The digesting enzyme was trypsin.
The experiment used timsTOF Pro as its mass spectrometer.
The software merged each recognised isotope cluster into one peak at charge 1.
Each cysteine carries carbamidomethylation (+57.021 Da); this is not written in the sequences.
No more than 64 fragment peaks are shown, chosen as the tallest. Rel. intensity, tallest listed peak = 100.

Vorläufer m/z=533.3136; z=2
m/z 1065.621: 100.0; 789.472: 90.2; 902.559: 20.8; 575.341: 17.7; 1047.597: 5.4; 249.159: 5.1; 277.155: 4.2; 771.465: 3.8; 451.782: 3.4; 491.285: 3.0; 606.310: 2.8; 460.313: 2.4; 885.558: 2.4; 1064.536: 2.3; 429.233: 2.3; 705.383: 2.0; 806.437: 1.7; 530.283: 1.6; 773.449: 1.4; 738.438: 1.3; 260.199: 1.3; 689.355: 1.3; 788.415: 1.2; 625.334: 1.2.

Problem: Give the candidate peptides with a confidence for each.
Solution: YLK[+86.0368]DVTLK (90%)

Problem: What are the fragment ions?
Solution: 249.159: a2, 260.199: y2, 277.155: b2, 429.233: K[+86.0368]DV internal, 451.782: y7^2, 460.313: y4, 491.285: b3, 530.283: K[+86.0368]DVT internal, 575.341: y5, 606.310: b4, 705.383: b5, 771.465: y6-H2O, 788.415: b6-H2O, 789.472: y6, 806.437: b6, 902.559: y7, 1065.621: p

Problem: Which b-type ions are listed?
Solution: b2, b3, b4, b5 and b6.

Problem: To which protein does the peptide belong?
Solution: Large ribosomal subunit protein uL22 (Rpl17, Q9CPR4), residues 47 to 54 (not unique: other genes encoding it, 2).

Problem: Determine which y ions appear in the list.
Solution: y2, y4, y5, y6 and y7.

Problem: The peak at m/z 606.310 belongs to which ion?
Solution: You are looking at b4 at m/z 606.310, which corresponds to the first 4 residues (YLKD), charge 1+.